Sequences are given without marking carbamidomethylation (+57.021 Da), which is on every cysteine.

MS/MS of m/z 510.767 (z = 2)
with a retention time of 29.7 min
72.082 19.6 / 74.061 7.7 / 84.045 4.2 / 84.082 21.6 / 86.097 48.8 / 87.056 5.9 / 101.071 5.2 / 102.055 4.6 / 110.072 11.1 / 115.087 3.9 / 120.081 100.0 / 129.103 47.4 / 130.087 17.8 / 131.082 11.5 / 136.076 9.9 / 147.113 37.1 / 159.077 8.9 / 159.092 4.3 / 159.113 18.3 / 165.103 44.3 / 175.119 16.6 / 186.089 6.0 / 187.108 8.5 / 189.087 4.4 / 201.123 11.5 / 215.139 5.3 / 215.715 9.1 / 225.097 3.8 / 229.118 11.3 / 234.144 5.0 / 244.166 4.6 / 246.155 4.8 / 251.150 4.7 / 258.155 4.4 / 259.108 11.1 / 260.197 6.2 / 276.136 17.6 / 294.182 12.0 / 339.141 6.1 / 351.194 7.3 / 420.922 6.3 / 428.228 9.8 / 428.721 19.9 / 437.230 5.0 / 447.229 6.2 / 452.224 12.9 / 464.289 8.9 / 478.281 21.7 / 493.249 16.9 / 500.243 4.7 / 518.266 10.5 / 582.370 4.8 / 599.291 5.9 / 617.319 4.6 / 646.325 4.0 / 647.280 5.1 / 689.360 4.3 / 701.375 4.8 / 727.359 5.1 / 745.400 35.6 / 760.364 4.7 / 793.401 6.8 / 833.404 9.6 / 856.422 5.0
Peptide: FQGSHGIFK (99%)
Elemental formula: C48H69N13O12
Bond coverage: 5 of 8
Protein: Metacaspase (Esi_0394_0017, D7G061)
Measured neutral mass: 1019.519 Da
Annotation: 84.045 = immonium Q-NH3; 84.082 = immonium K-NH3; 86.097 = immonium L/I; 101.071 = immonium Q; 110.072 = immonium H; 120.081 = immonium F; 129.103 = y_1-H2O; 130.087 = y_1-NH3; 147.113 = y_1; 186.089 = internal-QG; 225.097 = internal-SH; 259.108 = b_2-NH3; 276.136 = b_2; 294.182 = y_2; 339.141 = internal-GSHG; 428.228 = y_8-H2O++; 428.721 = y_8-NH3++; 437.230 = y_8++; 464.289 = y_4; 727.359 = b_7; 745.400 = y_7; 856.422 = b_8-H2O

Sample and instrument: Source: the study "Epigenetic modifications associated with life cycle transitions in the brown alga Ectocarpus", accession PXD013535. Organism: Ectocarpus siliculosus. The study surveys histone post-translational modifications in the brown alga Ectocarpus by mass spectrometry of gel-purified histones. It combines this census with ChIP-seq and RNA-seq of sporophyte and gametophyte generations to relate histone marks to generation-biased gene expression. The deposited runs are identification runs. The peptides result from digestion with trypsin. MS/MS on Q Exactive HF-X, fragmentation by HCD.